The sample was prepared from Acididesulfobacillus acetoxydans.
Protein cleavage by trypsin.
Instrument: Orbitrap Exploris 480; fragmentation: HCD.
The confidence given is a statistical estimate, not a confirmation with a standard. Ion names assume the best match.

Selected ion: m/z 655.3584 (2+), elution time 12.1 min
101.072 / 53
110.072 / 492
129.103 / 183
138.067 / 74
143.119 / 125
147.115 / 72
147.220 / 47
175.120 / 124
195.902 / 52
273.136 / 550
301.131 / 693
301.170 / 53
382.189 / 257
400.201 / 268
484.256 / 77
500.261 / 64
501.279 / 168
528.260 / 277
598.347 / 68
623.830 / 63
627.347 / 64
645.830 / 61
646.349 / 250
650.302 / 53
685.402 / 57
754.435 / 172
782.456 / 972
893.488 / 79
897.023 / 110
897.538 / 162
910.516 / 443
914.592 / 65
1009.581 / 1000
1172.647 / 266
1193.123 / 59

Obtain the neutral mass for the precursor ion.
1308.702 Da, obtained as 2 × (m/z − 1.00728).

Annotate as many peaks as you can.
101.07 imm. Q
110.07 imm. H
175.12 y(1)
273.14 a(2)
301.13 b(2)
382.19 b(3)-H2O
400.20 b(3)
484.26 y(4)-NH3
500.26 a(4)
501.28 y(4)
528.26 b(4)
646.35 parent-H2O++
685.40 y(6)
782.46 y(7)
893.49 y(8)-NH3
910.52 y(8)
1009.58 y(9)
1172.65 y(10)

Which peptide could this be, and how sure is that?
  HYVQPALPQTR (prob. 99%)

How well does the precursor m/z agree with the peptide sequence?
Taking 655.3542 as the calculated m/z, the error equals +6.4 ppm.

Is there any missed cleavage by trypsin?
It has none.

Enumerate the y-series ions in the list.
y1, y4, y6, y7, y8, y9 and y10.